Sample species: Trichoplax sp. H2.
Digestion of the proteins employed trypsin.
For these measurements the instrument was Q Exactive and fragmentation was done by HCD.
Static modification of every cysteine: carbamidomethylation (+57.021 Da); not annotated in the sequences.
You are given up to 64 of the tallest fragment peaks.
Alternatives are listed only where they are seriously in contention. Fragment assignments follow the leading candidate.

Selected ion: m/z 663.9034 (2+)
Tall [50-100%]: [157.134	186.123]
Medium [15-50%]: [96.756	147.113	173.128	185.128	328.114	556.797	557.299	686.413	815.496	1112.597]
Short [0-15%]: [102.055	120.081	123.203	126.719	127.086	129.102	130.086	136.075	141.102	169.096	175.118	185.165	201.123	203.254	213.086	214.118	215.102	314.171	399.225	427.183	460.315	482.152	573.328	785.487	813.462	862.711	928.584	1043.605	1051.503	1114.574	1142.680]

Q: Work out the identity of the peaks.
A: 147.113 y1 +K; 460.315 y4 +TLV; 815.496 y8; 928.584 y9 +L; 1043.605 y10 +D; 1142.680 y11 +V; 185.128 b2 +AI; 399.225 b4 +VD; 129.102 y1-H2O; 130.086 y1-NH3; 157.134 a2

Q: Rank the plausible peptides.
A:
1. AIVDLGGLQTLVK - almost certain, 99%

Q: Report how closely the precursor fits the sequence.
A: The m/z should be 663.9032 in theory, so the error is +0.3 ppm.

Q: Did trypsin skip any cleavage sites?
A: No site was missed.

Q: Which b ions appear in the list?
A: b2 and b4.